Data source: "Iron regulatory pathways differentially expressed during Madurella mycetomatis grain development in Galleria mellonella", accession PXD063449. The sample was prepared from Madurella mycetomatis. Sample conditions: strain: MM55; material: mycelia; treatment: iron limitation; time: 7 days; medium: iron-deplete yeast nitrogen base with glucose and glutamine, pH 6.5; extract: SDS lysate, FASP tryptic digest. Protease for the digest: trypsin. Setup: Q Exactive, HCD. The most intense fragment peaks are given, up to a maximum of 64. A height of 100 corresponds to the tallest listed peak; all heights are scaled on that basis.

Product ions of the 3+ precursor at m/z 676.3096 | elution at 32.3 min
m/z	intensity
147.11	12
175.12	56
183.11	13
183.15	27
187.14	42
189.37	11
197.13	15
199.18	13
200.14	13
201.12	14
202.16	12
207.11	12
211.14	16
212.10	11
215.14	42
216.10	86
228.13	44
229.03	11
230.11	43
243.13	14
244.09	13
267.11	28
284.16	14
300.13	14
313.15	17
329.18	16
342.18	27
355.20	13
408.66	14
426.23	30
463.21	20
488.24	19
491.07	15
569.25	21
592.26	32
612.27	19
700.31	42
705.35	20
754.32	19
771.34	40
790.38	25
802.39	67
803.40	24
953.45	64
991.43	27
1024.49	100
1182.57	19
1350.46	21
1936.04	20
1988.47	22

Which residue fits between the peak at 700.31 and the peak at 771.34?
Observed 71.03, residue mass 71.04, matched to alanine (A).

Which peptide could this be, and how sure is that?
EHFTNAAYGAYPIENDSK (confidence 0.99)

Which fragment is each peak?
147.11	y_1 +K
463.21	y_4 +NDS
592.26	y_5 +E
705.35	y_6 +I
802.39	y_7 +P
267.11	b_2 +EH
700.31	b_6
771.34	b_7 +A
991.43	b_9 +YG
754.32	b_7-17
Probably co-isolated: TNIAYQNEMIR, charge 2, m/z 676.83; its peaks: y_1 175.12, b_2 216.10, b_3 329.18, y_6 790.38, y_7 953.45, y_8 1024.49